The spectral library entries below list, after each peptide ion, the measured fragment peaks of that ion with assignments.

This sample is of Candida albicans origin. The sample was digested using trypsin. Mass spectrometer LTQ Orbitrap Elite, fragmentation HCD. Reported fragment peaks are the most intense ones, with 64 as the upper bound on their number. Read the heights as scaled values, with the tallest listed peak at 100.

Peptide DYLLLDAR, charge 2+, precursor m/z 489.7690
    (102.06 6)
    (110.07 44)
    (120.08 99)
    (129.10 50)
    (130.09 15)
    (132.08 12)
    (135.07 5)
    (136.08 50) [imm Y]
    (143.12 9)
    (146.06 10)
    (147.11 25)
    (155.12 7)
    (157.13 10)
    (169.13 57)
    (171.11 28)
    (173.13 21)
    (175.12 13) [y1]
    (181.10 6)
    (183.11 6)
    (187.15 10)
    (188.07 6)
    (189.07 10)
    (191.08 6)
    (197.13 16)
    (199.11 9)
    (199.18 9)
    (201.12 10)
    (204.14 9)
    (206.08 9)
    (215.14 7)
    (219.15 6)
    (226.16 20)
    (227.18 5)
    (228.10 5)
    (233.09 7)
    (233.17 23)
    (234.15 5)
    (235.11 14)
    (237.14 5)
    (246.16 30) [y2]
    (246.18 13)
    (249.12 11)
    (251.10 100) [a2]
    (263.14 6)
    (277.12 12)
    (279.10 19) [b2]
    (286.14 6)
    (300.16 6) [int. LDA]
    (301.13 12)
    (341.15 6)
    (383.24 9)
    (452.25 5)
    (470.25 7)
    (474.27 9) [y4]
    (545.31 10)
    (587.35 14) [y5]
    (589.31 6)
    (692.38 7)
    (700.44 11) [y6]
    (705.36 7)
    (722.38 12)
    (743.36 6)
    (752.38 6)
    (939.49 9)
Certainty: 98%

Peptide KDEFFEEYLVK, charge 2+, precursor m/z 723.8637
    (101.07 20)
    (102.06 18) [imm E]
    (104.05 15)
    (110.07 35)
    (116.07 13)
    (120.08 62) [imm F]
    (129.10 100) [y1-H2O]
    (130.09 41) [y1-NH3]
    (136.08 94) [imm Y]
    (141.10 15)
    (143.08 13)
    (147.11 71) [y1]
    (161.09 13)
    (169.10 21)
    (169.13 12)
    (173.13 11)
    (175.12 31)
    (183.15 31)
    (185.09 12)
    (189.09 14)
    (196.15 16)
    (197.13 33)
    (201.12 45)
    (203.07 14)
    (211.15 19)
    (214.16 36)
    (216.10 31)
    (226.12 21) [b2-H2O]
    (227.10 10) [b2-NH3]
    (228.14 12)
    (229.12 35)
    (240.14 24)
    (242.15 14)
    (244.13 14) [b2]
    (244.17 18)
    (246.18 24) [y2]
    (249.16 21)
    (277.16 13)
    (282.18 11)
    (311.17 15)
    (316.15 14)
    (344.15 32)
    (346.18 11)
    (431.18 12)
    (477.25 63)
    (546.21 21)
    (576.31 44)
    (689.40 60)
    (719.39 16)
    (788.47 71)
    (820.48 13)
    (890.49 12)
    (901.56 15)
    (925.40 16) [b7]
    (927.51 14)
    (945.48 38)
    (951.47 11)
    (991.53 26)
    (1016.58 17)
    (1088.46 14) [b8]
    (1093.54 11)
    (1131.61 30)
    (1204.68 34)
    (1319.63 10)
Certainty: 99%